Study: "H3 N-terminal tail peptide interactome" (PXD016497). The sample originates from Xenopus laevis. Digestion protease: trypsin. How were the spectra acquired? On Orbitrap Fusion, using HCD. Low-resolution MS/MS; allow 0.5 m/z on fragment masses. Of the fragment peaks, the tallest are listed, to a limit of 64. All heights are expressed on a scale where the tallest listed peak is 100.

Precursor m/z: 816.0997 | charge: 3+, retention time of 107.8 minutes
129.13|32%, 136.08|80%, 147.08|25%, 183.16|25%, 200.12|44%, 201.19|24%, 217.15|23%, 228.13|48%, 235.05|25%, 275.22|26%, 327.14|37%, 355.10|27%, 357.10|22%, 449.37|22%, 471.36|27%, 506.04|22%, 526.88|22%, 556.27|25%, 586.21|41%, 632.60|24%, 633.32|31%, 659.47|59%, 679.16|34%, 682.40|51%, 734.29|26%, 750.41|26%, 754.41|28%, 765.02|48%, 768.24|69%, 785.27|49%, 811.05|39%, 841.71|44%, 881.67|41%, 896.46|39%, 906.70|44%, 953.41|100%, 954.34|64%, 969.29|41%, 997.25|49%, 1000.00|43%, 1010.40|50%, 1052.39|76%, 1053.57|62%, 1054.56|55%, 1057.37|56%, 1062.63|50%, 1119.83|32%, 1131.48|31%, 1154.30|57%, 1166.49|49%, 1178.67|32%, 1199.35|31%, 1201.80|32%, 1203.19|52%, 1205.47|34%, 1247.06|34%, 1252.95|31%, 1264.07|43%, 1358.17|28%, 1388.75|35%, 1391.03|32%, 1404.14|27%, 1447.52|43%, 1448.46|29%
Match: NLVGADNVNLALSLVGYESELQK
Conf.: very strong
PTMs: none
Elemental formula: C107H176N28O37
Mass error: +0.9 ppm
Share of listed intensity explained: 31%
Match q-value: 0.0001
Precursor neutral mass: 2445.277 Da
Residues whose order the peaks leave open: G4-L10, A11-L14, Y17-L21
Interpreted peaks: y1 = 147.08 | y2 = 275.22 | y7 = 896.46 | y8 = 953.41 | y9 = 1052.39 | y9 2+ = 526.88 | y22 2+ = 1166.49 | b2 = 228.13 | b3 = 327.14 | b10 = 1010.40 | b10 2+ = 506.04 | y1-H2O = 129.13 | b13-H2O 2+ = 632.60 | a2 = 200.12 | immonium Y = 136.08 | y8 iso1 = 954.34 | y9 iso1 = 1053.57